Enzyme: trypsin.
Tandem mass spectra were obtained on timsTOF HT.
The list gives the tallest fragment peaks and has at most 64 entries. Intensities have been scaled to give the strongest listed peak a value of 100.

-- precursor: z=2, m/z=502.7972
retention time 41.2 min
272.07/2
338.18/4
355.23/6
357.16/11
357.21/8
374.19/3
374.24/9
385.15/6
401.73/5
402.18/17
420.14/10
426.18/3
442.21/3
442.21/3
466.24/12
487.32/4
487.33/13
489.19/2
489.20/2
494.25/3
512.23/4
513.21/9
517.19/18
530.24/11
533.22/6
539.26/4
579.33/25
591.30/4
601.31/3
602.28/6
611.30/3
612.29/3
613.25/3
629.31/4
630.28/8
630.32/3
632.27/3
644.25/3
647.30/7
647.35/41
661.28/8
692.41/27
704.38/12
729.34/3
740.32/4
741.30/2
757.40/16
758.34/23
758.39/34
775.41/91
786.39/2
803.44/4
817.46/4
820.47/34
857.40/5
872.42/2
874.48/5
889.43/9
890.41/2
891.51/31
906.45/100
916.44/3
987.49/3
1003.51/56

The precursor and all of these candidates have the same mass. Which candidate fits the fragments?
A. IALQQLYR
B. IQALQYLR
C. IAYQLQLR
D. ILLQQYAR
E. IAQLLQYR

E, sequence IAQLLQYR. Matched b and y ions stand at 4 for A, 3 for B, 2 for C, 1 for D and 6 for E.

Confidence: 0.99
Fragment annotation:
- y2, 338.18
- y3, 466.24
- y4, 579.33
- y5, 692.41
- y6-NH3, 803.44
- y6, 820.47
- y7-NH3, 874.48
- y7, 891.51